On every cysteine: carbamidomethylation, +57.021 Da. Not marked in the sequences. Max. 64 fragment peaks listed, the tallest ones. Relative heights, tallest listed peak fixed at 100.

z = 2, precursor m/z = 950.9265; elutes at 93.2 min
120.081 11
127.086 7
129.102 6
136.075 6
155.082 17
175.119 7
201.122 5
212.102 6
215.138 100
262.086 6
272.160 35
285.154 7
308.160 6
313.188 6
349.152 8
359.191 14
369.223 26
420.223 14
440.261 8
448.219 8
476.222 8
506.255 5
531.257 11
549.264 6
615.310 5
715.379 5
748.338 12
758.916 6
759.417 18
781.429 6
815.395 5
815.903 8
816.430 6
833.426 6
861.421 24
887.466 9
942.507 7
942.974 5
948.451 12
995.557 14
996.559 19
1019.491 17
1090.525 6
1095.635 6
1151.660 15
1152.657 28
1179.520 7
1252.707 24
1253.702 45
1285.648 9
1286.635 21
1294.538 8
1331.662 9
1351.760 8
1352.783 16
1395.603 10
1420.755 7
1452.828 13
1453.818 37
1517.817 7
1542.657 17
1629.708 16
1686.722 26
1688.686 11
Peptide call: RGFDSGQLSACDTFSGPV (secure, 99%)
Mods: only the fixed ones
Elemental formula: C80H121N23O29S
Theoretical neutral mass: 1899.8421 Da
Share of listed intensity explained: 38%
Bond coverage: 11 of 17
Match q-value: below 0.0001
Observed mass: 1899.838 Da
Stretches of unproven order: R1-D4, S5-Q7, P17-V18
Fragment ions:
- 215.138: y2
- 272.160: y3
- 1686.722: b16
- 861.421: b8
- 1019.491: b10
- 1542.657: b14
- 1629.708: b15
- 359.191: y4
- 948.451: b9
- 748.338: b7
- 120.081: Imm-F
- 1395.603: b13
- 1294.538: b12
- 476.222: b4
- 1179.520: b11
- 833.426: a8
- 506.255: y5
Another precursor seems to contribute: YGAGVTVTGVTIQNVAPPR [z=2] - y1 175.119, b4 349.152, y3 369.223, y4 440.261, b5 448.219, b6 549.264, y7 781.429, y9 995.557, y12 1252.707, y13 1351.760

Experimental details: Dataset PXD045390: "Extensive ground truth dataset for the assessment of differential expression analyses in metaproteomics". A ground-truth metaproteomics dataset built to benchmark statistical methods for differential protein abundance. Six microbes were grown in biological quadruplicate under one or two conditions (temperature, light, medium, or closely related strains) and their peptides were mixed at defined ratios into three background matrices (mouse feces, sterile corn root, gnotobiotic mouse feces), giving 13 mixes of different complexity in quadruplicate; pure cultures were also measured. Protease for the digest: trypsin. Acquired on Orbitrap Exploris 480 with HCD.